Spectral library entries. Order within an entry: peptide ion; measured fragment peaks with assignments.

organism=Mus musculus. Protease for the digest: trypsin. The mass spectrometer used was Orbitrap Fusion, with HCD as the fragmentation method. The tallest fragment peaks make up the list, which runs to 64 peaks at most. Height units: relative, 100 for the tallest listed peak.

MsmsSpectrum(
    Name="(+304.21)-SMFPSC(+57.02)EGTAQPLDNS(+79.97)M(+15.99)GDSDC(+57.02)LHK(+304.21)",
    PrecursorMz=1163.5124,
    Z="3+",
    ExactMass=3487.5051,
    peaks=[
    (230.170, 19.1),
    (233.180, 9.1),
    (294.693, 9.7, "y2++"),
    (305.215, 25.7, "intact tag"),
    (376.252, 16.0),
    (388.288, 16.6),
    (392.246, 14.4, "b1"),
    (431.252, 8.9, "y4++"),
    (447.289, 15.1),
    (451.320, 64.6, "y1"),
    (519.302, 12.5),
    (523.289, 26.7, "b2"),
    (532.280, 9.2, "y6++"),
    (546.359, 16.3),
    (568.290, 9.7),
    (588.379, 36.3, "y2"),
    (603.378, 8.8),
    (614.225, 9.8),
    (642.364, 11.8, "a3"),
    (670.356, 100.0, "b3"),
    (677.416, 39.0),
    (694.333, 10.9),
    (701.465, 9.4, "y3"),
    (702.448, 15.5),
    (746.437, 11.2),
    (751.357, 8.9),
    (774.432, 9.1),
    (783.857, 7.7),
    (843.491, 12.7),
    (854.442, 14.3, "b5"),
    (861.497, 15.5, "y4"),
    (870.502, 28.8),
    (913.937, 18.1),
    (940.546, 8.4),
    (945.043, 7.5),
    (945.940, 19.5, "y14-H3PO4++"),
    (953.552, 11.0),
    (954.047, 49.8),
    (969.460, 7.6),
    (975.540, 8.6),
    (1014.472, 11.2, "b6"),
    (1037.595, 67.8),
    (1038.612, 17.4),
    (1055.602, 12.4),
    (1063.553, 16.0, "y6"),
    (1090.571, 14.8),
    (1092.611, 17.4),
    (1098.609, 7.8),
    (1099.246, 9.0),
    (1120.106, 15.7),
    (1131.544, 16.2),
    (1135.577, 18.6),
    (1143.517, 16.3, "b7"),
    (1178.108, 11.8),
    (1203.657, 13.2),
    (1301.571, 14.8),
    (1369.737, 13.3),
    (1372.620, 15.8, "b10"),
    (1387.745, 34.7),
    (1500.682, 28.1, "b11"),
    (1826.865, 10.2),
    (2981.455, 7.8),
    (3045.123, 27.1),
    (3070.209, 31.2)
]
)
Chance of being right: 99%

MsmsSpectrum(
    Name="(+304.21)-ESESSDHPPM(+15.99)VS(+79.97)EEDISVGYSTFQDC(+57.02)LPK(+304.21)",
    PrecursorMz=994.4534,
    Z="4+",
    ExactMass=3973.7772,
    peaks=[
    (120.081, 9.1, "imm F"),
    (122.833, 2.8),
    (136.076, 9.1, "imm Y"),
    (151.642, 3.2),
    (190.273, 3.2),
    (191.926, 3.0),
    (228.922, 2.5),
    (230.171, 3.1),
    (250.670, 3.5),
    (274.690, 7.6, "y2++"),
    (276.135, 3.5, "internal-FQ"),
    (298.141, 3.3),
    (305.215, 3.3, "intact tag"),
    (391.161, 6.2, "internal-FQD"),
    (434.258, 2.8, "b1"),
    (451.321, 10.5, "y1"),
    (487.081, 2.9),
    (491.310, 5.7),
    (547.373, 5.5),
    (548.373, 100.0, "y2"),
    (653.949, 5.2),
    (661.457, 6.4, "y3"),
    (709.318, 3.0, "b10++"),
    (714.649, 3.2),
    (759.352, 2.8),
    (761.084, 4.7),
    (767.686, 6.8),
    (821.490, 6.1, "y4"),
    (857.880, 2.9, "b13-H3PO4++"),
    (922.405, 3.7, "b14-H3PO4++"),
    (936.509, 6.0, "y5"),
    (939.421, 6.6, "b6"),
    (947.913, 4.2),
    (948.428, 2.5),
    (971.401, 5.0, "b14++"),
    (979.916, 12.7, "b15-H3PO4++"),
    (1028.901, 7.6, "b15++"),
    (1029.408, 11.4, "b15++ iso1"),
    (1036.462, 6.8, "b16-H3PO4++"),
    (1038.966, 3.3),
    (1047.550, 3.0, "y6-NH3"),
    (1048.486, 3.0, "a7"),
    (1064.581, 3.2, "y6"),
    (1070.973, 3.8),
    (1071.472, 11.1),
    (1076.483, 15.8, "b7"),
    (1079.977, 3.7, "b17-H3PO4++"),
    (1085.441, 2.6, "b16++"),
    (1085.944, 6.0, "b16++ iso1"),
    (1089.007, 3.5),
    (1119.964, 6.8, "b17-H2O++"),
    (1121.504, 5.3),
    (1130.014, 3.0),
    (1158.026, 2.7, "b19-H3PO4++"),
    (1158.523, 5.9, "b19-H3PO4++ iso1"),
    (1169.503, 4.0, "b18-H2O++"),
    (1207.508, 3.9),
    (1226.056, 3.7),
    (1239.548, 2.5, "b20-H3PO4++"),
    (1274.568, 2.7),
    (2982.323, 9.4),
    (3044.354, 19.7),
    (3070.108, 3.1),
    (3070.893, 20.5)
]
)
Chance of being right: 99%

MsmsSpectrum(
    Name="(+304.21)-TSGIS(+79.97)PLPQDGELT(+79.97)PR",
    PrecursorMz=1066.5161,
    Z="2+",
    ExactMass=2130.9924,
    peaks=[
    (122.779, 11.6),
    (122.784, 10.2),
    (151.578, 6.9),
    (151.585, 10.8),
    (163.821, 5.2),
    (165.544, 5.6),
    (175.119, 20.0, "y1"),
    (190.251, 8.3),
    (190.275, 10.3),
    (190.287, 5.6),
    (191.830, 5.8),
    (191.851, 13.4),
    (206.998, 5.3),
    (212.441, 6.4),
    (228.920, 12.9),
    (230.170, 8.0),
    (233.180, 6.6),
    (243.456, 6.8),
    (250.579, 17.4),
    (272.172, 100.0, "y2"),
    (305.215, 11.4, "intact tag"),
    (331.351, 8.2),
    (355.210, 7.6, "y3-H3PO4"),
    (406.263, 10.2, "b1"),
    (454.497, 5.8),
    (487.088, 6.7),
    (487.127, 11.7),
    (487.372, 6.0),
    (491.142, 18.2),
    (516.243, 8.6),
    (550.321, 10.2, "b3"),
    (654.357, 26.9, "y6-H3PO4"),
    (663.405, 10.3, "b4"),
    (723.330, 7.0),
    (732.421, 32.1, "b5-H3PO4"),
    (750.437, 7.5),
    (752.337, 8.2, "y6"),
    (761.062, 7.6),
    (761.140, 11.1),
    (767.384, 30.1),
    (942.557, 21.5, "b7-H3PO4"),
    (959.523, 8.1),
    (960.023, 17.3),
    (968.528, 67.0),
    (977.530, 27.3),
    (994.495, 27.6, "y9-H3PO4"),
    (1009.005, 8.8),
    (1017.000, 8.2),
    (1017.496, 48.4),
    (1026.503, 7.4),
    (1040.542, 9.3, "b7"),
    (1204.626, 13.3, "y11-H3PO4"),
    (1282.700, 12.4, "b10-H3PO4"),
    (1353.065, 11.2),
    (1411.969, 9.4),
    (1774.922, 7.0),
    (1776.874, 6.8),
    (1781.922, 13.2),
    (1804.508, 6.7),
    (2108.196, 8.0)
]
)
Chance of being right: 90%

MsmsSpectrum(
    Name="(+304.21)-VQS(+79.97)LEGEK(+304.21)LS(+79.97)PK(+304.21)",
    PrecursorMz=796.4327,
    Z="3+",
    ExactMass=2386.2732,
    peaks=[
    (110.071, 6.6),
    (122.816, 5.2),
    (151.624, 6.4),
    (191.896, 8.8),
    (230.170, 30.4),
    (233.180, 13.6),
    (250.651, 5.7),
    (305.215, 34.5, "intact tag"),
    (376.289, 12.5, "a1"),
    (388.287, 17.6),
    (404.284, 33.7, "b1"),
    (451.320, 18.7, "y1"),
    (491.269, 10.3),
    (532.343, 17.5, "b2"),
    (548.373, 100.0, "y2"),
    (581.893, 8.2, "y5-H3PO4++"),
    (601.365, 16.9, "b3-H3PO4"),
    (617.395, 12.3, "y3-H3PO4"),
    (674.928, 10.5, "y7-H3PO4++"),
    (714.447, 14.1, "b4-H3PO4"),
    (725.112, 14.6),
    (730.481, 11.4, "y4-H3PO4"),
    (731.115, 94.1),
    (731.933, 7.5),
    (735.423, 8.4),
    (737.119, 46.2),
    (743.124, 9.6),
    (757.770, 5.6),
    (758.106, 8.9),
    (761.022, 5.5),
    (763.774, 54.0, "precursor-H3PO4+++"),
    (767.574, 14.0),
    (769.776, 18.1),
    (787.975, 8.5, "b9-H3PO4++"),
    (790.764, 6.0, "precursor-NH3+++"),
    (822.486, 34.4),
    (830.999, 5.4),
    (831.493, 19.0),
    (834.491, 6.2),
    (843.491, 14.0, "b5-H3PO4"),
    (871.472, 14.1, "b10-H3PO4++"),
    (895.026, 5.8),
    (941.467, 7.7, "b5"),
    (944.059, 5.0),
    (982.094, 6.6),
    (1007.592, 7.2),
    (1009.606, 8.9),
    (1015.593, 13.5),
    (1016.102, 31.1),
    (1018.108, 37.8),
    (1024.607, 5.0),
    (1025.104, 20.5),
    (1026.606, 12.0),
    (1029.563, 11.1, "b7-H3PO4"),
    (1030.096, 5.3),
    (1031.602, 4.9),
    (1064.593, 6.8),
    (1067.592, 19.4),
    (1325.213, 6.0),
    (1353.013, 5.4),
    (1871.050, 8.4),
    (1877.097, 5.3),
    (1881.094, 8.0),
    (1883.098, 6.5)
]
)
Chance of being right: 99%